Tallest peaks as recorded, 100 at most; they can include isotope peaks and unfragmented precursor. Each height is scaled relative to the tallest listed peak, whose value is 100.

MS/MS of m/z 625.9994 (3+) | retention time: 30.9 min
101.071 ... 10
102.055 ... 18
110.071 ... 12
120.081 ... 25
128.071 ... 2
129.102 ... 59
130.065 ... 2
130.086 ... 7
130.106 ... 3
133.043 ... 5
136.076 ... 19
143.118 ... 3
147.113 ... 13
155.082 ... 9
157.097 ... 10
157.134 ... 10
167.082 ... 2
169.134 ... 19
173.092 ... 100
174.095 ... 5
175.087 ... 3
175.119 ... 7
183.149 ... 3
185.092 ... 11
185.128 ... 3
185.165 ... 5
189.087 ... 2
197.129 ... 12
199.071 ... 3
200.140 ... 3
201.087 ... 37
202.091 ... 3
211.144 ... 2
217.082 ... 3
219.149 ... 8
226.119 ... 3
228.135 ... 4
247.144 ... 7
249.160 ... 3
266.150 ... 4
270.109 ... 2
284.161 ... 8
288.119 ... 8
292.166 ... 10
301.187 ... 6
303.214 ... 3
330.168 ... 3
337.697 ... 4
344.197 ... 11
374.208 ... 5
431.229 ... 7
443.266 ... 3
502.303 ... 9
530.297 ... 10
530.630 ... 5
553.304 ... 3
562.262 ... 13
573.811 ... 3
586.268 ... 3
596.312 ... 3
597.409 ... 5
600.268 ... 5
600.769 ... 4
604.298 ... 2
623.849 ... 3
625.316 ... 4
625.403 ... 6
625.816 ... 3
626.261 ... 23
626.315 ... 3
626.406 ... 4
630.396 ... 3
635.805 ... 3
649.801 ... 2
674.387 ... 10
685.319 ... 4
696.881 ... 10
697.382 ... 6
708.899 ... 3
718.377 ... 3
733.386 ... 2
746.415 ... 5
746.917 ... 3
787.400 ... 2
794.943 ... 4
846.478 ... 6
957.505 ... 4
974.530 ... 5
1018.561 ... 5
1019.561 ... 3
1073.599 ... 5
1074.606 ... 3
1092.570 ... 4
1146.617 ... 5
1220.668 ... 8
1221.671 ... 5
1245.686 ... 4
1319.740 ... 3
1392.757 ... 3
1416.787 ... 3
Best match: AESPVFVQTDKPIYKPG, probability 99%
Monoisotopic mass: 1874.9778 Da | Intensity explained: 47% | Cleavages seen: 10 of 16 | Neutral mass: 1874.976 Da | Peptide ends: one end was not made by the enzyme | Stretches of unproven order: A1-E2, T9-K11, P12-Y14, P16-G17
Peak assignments:
101.071 → imm(Q)
102.055 → imm(E)
120.081 → imm(F)
136.076 → imm(Y)
155.082 → y(2)-H2O
173.092 → y(2)
174.095 → y(2) iso1
201.087 → b(2)
202.091 → b(2) iso1
270.109 → b(3)-H2O
284.161 → y(3)-NH3
288.119 → b(3)
301.187 → y(3)
337.697 → y(6)++
344.197 → internal-PVF
374.208 → internal-PIY
431.229 → internal-SPVF
443.266 → internal-PVFV
502.303 → internal-KPIY
530.297 → y(14)+++
530.630 → y(14)+++ iso1
573.811 → y(10)++
674.387 → y(6)
696.881 → y(12)++
697.382 → y(12)++ iso1
746.415 → y(13)++
746.917 → y(13)++ iso1
794.943 → y(14)++
1018.561 → y(9)
1019.561 → y(9) iso1
1146.617 → y(10)
1245.686 → y(11)
1392.757 → y(12)

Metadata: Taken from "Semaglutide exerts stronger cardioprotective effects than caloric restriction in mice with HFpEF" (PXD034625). Sample from Mus musculus. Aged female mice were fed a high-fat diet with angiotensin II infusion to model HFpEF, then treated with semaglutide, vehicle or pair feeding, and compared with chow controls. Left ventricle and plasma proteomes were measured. Proteins from plasma digested with trypsin, peptides fractionated offline (Dionex Ultimate 3000), separated by Easy-nLC 1200 and measured on Orbitrap Exploris 480 or Q Exactive HF; DDA library runs, DIA for samples. Recorded for this sample: material: blood plasma. The digest was prepared with trypsin. These are HCD spectra.